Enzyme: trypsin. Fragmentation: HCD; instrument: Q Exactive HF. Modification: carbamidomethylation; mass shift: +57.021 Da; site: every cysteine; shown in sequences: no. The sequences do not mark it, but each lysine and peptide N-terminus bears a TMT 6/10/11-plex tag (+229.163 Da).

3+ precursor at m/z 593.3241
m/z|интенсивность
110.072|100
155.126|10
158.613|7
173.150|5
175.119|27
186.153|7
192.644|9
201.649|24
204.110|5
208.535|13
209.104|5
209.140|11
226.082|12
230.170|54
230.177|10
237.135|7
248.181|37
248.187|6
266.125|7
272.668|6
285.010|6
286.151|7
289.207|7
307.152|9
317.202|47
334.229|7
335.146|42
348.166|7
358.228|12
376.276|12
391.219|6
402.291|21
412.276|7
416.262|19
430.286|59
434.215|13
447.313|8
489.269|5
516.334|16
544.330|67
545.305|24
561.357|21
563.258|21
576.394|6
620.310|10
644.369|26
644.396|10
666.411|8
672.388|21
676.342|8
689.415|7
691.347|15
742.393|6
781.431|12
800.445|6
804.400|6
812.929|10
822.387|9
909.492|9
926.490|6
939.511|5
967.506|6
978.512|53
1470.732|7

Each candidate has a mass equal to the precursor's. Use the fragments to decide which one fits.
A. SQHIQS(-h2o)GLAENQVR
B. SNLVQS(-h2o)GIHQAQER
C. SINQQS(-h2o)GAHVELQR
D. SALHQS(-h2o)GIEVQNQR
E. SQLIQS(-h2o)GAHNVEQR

Choice C (SINQQS(-h2o)GAHVELQR).

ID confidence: good, 90%
Peak identities:
* 110.072 = Imm-H
* 175.119 = y1
* 209.104 = internal AH
* 209.140 = internal HV-CO
* 230.170 = whole tag
* 237.135 = internal HV
* 266.125 = internal GAH
* 286.151 = y2-NH3
* 289.207 = a1
* 317.202 = b1
* 335.146 = internal S(-h2o)GAH
* 391.219 = y6²⁺
* 402.291 = a2
* 412.276 = b2-H2O
* 416.262 = y3
* 430.286 = b2
* 516.334 = a3
* 544.330 = b3
* 545.305 = y4
* 644.369 = y5
* 644.396 = a4
* 672.388 = b4
* 781.431 = y6
* 800.445 = b5
* 909.492 = y8
* 926.490 = b7
* 978.512 = y9